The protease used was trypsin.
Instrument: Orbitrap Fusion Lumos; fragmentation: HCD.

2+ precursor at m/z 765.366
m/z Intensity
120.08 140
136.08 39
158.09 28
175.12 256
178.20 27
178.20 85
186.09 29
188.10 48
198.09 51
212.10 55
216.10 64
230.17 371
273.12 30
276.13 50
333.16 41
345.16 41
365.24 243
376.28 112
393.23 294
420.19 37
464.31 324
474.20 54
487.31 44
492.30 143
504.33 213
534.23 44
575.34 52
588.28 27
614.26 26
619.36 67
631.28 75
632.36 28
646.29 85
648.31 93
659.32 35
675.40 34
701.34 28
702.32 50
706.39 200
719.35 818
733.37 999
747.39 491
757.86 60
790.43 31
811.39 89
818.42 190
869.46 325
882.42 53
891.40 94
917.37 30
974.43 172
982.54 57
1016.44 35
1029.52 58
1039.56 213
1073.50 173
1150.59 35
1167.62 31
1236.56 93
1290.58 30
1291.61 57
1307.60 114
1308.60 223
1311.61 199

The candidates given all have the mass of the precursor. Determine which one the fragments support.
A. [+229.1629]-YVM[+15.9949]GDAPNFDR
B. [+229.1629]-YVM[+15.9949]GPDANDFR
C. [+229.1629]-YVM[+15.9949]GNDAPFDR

A, sequence [+229.1629]-YVM[+15.9949]GDAPNFDR. Number of matched b and y ions: 8 for A, 4 for B and 4 for C.

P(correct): 99%
Labelled peaks:
175.12 y1
648.31 y5
719.35 y6
891.40 y8
393.23 b1
492.30 b2
811.39 b5
882.42 b6
158.09 y1-NH3
273.12 y2-NH3
420.19 y3-NH3
534.23 y4-NH3
631.28 y5-NH3
701.34 y6-H2O
702.32 y6-NH3
974.43 y9-CH4SO
1073.50 y10-CH4SO
575.34 b3-CH4SO
632.36 b4-CH4SO
747.39 b5-CH4SO
818.42 b6-CH4SO
1029.52 b8-CH4SO
1291.61 b10-CH4SO
365.24 a1
464.31 a2
733.37 precursor-CH4SO 2+
474.20 int PNFD
120.08 imm(F)
136.08 imm(Y)
230.17 whole tag